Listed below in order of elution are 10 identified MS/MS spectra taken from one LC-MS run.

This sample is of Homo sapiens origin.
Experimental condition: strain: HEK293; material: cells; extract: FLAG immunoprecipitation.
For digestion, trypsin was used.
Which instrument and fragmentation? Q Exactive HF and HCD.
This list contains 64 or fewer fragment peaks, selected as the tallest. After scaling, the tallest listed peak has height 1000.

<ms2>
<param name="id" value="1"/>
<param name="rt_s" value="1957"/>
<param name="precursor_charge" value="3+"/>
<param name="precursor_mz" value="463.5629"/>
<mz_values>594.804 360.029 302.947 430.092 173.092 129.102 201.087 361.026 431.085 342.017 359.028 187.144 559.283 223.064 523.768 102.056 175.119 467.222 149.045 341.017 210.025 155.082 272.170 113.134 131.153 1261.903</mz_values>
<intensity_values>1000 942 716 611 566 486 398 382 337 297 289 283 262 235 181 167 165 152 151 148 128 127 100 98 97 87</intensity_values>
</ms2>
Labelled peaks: 102.06 is immonium E, 173.09 is a2, 175.12 is y1, 201.09 is b2, 467.22 is y7(2+), 523.77 is y8(2+), 559.28 is y9(2+), 594.80 is y10(2+)
Call: AEAALEEESRQR (90%)

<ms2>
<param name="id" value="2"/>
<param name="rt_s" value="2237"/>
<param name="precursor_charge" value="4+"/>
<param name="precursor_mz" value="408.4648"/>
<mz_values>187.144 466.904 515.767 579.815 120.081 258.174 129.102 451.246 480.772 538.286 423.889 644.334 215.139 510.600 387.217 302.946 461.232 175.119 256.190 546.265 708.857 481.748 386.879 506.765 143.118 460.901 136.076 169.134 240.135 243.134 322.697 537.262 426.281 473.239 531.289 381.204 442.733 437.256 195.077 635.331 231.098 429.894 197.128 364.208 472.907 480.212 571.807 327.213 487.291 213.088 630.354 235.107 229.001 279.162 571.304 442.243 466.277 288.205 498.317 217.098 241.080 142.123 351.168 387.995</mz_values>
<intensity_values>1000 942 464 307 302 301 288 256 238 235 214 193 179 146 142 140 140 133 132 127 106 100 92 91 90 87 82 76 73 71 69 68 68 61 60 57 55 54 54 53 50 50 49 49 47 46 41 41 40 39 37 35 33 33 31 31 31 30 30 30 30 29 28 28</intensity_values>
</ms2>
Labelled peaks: 175.12 is y1, 187.14 is a2, 197.13 is b2-18, 215.14 is b2, 243.13 is int. LE, 258.17 is y4(2+), 288.21 is y2, 322.70 is y5(2+), 386.88 is y9(3+), 387.22 is y6(2+), 429.89 is y10(3+), 442.24 is y7-18(2+), 442.73 is y7-17(2+), 451.25 is y7(2+), 472.91 is y11(3+), 473.24 is y11(3+) M+1, 498.32 is y4-17, 506.77 is y8-18(2+), 510.60 is y12(3+), 515.77 is y8(2+), 571.30 is y9-17(2+), 571.81 is y9-17(2+) M+1, 579.82 is y9(2+), 635.33 is y10-18(2+), 644.33 is y10(2+), 708.86 is y11(2+)
Call: TLEEKEQEEARLR (99%)

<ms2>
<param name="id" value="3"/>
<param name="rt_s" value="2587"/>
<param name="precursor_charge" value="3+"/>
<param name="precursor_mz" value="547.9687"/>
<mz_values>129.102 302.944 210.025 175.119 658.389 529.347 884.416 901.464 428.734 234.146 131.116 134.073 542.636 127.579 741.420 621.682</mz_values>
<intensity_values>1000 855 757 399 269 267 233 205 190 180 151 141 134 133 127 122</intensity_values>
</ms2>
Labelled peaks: 175.12 is y1, 428.73 is b7(2+), 529.35 is y4, 658.39 is y5, 741.42 is b6, 901.46 is y7
Call: VRKDLEDQEQLLR (90%)

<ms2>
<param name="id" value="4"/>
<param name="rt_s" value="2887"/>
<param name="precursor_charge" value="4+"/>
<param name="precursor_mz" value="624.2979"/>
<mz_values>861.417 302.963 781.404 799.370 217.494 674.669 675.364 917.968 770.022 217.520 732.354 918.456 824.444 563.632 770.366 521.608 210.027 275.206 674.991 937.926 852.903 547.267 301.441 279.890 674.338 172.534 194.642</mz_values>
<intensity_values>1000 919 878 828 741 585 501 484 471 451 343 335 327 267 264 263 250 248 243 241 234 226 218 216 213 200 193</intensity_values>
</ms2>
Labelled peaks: 547.27 is y9(2+), 674.34 is y16(3+), 675.36 is y11(2+), 770.02 is y19(3+), 781.40 is y13(2+), 852.90 is y14-17(2+), 861.42 is y14(2+), 917.97 is y15(2+)
Call: VSDGDWIC(cam)PDKKC(cam)GNVNFARR (90%)

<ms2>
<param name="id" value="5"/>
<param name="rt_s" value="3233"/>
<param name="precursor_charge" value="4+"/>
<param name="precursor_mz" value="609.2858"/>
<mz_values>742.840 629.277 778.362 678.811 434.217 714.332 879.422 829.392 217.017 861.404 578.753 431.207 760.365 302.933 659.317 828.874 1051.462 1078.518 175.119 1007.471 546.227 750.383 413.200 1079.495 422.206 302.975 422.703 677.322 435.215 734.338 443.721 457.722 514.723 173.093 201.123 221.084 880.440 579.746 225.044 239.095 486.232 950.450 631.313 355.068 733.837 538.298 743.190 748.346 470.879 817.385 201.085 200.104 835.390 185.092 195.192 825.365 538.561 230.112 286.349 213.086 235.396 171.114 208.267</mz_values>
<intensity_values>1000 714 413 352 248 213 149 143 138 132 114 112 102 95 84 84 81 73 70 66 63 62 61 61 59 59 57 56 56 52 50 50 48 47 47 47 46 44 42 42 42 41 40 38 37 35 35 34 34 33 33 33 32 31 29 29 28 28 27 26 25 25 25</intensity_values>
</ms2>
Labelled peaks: 171.11 is int. AV, 173.09 is int. TA, 175.12 is y1, 200.10 is int. AGA, 201.12 is int. VT, 230.11 is int. TQ, 431.21 is b3-18, 434.22 is y4, 514.72 is y8(2+), 546.23 is b4-18, 578.75 is y9(2+), 629.28 is y10(2+), 631.31 is b12-17(2+), 659.32 is b5-18, 677.32 is b5, 678.81 is y11(2+), 714.33 is y12(2+), 733.84 is y13-18(2+), 734.34 is y13-18(2+) M+1, 742.84 is y13(2+), 760.37 is b6-18, 828.87 is y15(2+), 861.40 is b7-18, 879.42 is b7, 950.45 is b8, 1007.47 is b9, 1078.52 is b10
Call: EYRDLTTAGAVTQC(cam)YRDMGAR (99%)

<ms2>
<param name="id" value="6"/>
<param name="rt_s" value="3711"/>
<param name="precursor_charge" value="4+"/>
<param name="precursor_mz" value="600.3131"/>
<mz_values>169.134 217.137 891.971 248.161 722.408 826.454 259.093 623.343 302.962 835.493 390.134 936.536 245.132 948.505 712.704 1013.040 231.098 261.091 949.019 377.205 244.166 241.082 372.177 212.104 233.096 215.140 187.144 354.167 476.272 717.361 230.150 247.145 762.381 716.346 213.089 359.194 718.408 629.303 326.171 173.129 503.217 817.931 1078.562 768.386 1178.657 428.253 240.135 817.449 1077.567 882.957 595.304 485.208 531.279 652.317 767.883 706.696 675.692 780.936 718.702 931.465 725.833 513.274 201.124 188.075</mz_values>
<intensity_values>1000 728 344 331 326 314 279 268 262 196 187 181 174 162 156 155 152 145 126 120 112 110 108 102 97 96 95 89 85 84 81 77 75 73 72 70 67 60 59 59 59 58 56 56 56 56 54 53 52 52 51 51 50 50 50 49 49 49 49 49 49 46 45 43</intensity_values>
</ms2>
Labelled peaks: 187.14 is int. TI-28, 213.09 is int. ET-18, 215.14 is int. TI, 217.14 is a2, 230.15 is y2-18, 231.10 is int. ET, 233.10 is int. ME-28, 241.08 is int. EE-18, 245.13 is b2, 247.15 is int. VF, 248.16 is y2, 259.09 is int. EE, 261.09 is int. ME, 354.17 is int. EEI-18, 359.19 is y3-18, 372.18 is int. EEI, 377.21 is y3, 390.13 is int. MEE, 476.27 is y4, 485.21 is b4-18, 503.22 is b4, 623.34 is y5, 675.69 is y17(3+), 718.41 is y12(2+), 718.70 is y18(3+), 722.41 is y6, 762.38 is y19(3+), 817.45 is y14-18(2+), 817.93 is y14-17(2+), 826.45 is y14(2+), 835.49 is y7, 882.96 is y15-18(2+), 891.97 is y15(2+), 936.54 is y8, 948.51 is y16(2+), 1013.04 is y17(2+), 1077.57 is y18(2+), 1178.66 is y10
Call: LMEEIMSEKENKTIVFVETK (99%)

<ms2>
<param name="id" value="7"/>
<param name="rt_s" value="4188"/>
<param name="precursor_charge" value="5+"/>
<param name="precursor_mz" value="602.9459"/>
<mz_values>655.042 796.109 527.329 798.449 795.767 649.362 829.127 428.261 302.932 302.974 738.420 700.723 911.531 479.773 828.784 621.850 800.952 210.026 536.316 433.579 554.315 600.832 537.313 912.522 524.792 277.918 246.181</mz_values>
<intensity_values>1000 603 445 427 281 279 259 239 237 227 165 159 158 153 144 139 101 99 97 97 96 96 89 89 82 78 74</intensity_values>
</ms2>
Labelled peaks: 428.26 is b4, 479.77 is y9(2+), 524.79 is b10(2+), 527.33 is b5, 536.32 is y10(2+), 600.83 is y11(2+), 649.36 is y12(2+), 655.04 is y18(3+), 700.72 is y19(3+), 738.42 is y20(3+), 795.77 is y22(3+), 796.11 is y22(3+) M+1, 798.45 is b8, 800.95 is b15(2+), 828.78 is y23(3+), 911.53 is b9
Call: RATVVVGDLHPLRDALPELLGLEAGSRR (90%)

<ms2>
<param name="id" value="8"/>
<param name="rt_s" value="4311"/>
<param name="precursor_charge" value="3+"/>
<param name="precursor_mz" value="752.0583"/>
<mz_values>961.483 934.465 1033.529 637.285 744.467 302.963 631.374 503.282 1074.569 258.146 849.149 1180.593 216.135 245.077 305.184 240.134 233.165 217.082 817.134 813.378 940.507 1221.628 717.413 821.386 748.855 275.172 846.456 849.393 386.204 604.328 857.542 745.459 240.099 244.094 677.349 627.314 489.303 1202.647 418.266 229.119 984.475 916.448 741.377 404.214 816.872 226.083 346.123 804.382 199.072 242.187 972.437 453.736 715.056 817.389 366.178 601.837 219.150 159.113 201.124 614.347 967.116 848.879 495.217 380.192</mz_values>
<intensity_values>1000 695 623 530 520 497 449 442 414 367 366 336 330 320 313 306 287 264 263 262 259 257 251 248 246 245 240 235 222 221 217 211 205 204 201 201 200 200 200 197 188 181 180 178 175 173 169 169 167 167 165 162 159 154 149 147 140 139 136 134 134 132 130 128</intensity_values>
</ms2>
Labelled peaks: 201.12 is y4-17(2+), 305.18 is y3, 418.27 is y4, 489.30 is y5, 604.33 is y6, 637.29 is b6, 717.41 is y7, 821.39 is b8, 846.46 is y8, 916.45 is b9-18, 934.47 is b9, 961.48 is y9, 1033.53 is b10, 1074.57 is y10, 1180.59 is b11, 1221.63 is y11
Call: VAEEHAPSIVFIDEIDAIGTK (99%)

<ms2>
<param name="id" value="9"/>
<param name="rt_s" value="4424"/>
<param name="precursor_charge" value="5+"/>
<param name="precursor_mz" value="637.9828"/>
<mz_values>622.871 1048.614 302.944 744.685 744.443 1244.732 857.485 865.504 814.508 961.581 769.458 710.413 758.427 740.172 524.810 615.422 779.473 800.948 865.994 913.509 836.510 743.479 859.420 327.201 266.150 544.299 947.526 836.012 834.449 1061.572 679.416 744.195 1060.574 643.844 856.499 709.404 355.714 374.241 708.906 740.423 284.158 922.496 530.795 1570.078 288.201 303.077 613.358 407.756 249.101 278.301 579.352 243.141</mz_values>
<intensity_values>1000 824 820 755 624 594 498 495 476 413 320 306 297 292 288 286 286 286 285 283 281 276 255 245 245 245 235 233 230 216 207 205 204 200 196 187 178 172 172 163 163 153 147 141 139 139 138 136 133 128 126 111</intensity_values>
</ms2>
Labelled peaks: 266.15 is int. PVS-18, 284.16 is int. PVS, 327.20 is b3, 374.24 is y3, 407.76 is y7(2+), 524.81 is y9(2+), 615.42 is y5, 622.87 is y11(2+), 679.42 is y12(2+), 743.48 is y6, 758.43 is b13(2+), 779.47 is y14(2+), 814.51 is y7, 836.01 is y15(2+), 836.51 is y15(2+) M+1, 961.58 is y8, 1048.61 is y9, 1244.73 is y11
Call: LVNLQHLDLLNNKLVTLPVSFAQLKNLK (90%)

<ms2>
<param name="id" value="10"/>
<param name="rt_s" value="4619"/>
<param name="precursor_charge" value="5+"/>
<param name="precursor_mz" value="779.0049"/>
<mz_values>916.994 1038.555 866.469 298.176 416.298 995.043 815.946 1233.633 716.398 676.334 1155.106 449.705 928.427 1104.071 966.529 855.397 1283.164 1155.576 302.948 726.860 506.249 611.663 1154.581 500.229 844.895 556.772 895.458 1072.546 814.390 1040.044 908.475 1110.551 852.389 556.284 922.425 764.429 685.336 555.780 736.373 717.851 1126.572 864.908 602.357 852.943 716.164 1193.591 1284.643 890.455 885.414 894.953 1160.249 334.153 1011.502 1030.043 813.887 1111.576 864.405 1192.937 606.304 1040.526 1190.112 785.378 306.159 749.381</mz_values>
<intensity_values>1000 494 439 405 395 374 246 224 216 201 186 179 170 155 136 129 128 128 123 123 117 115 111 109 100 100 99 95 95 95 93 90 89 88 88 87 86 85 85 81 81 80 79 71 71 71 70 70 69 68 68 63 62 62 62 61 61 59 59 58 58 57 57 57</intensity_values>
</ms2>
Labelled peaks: 298.18 is b3-18, 416.30 is y3, 602.36 is y5, 611.66 is y16(3+), 716.40 is y6, 815.95 is y14(2+), 866.47 is y15(2+), 908.48 is y16-17(2+), 916.99 is y16(2+), 966.53 is y17(2+), 995.04 is y18(2+), 1030.04 is y19-17(2+), 1038.56 is y19(2+), 1104.07 is y20(2+), 1126.57 is y31(3+), 1160.25 is y32(3+), 1190.11 is y22(2+), 1233.63 is y23(2+), 1283.16 is y24(2+)
Call: LTTPTYGDLNHLVSATMSGVTTSLRFP(ox)GQLNADLRK (90%)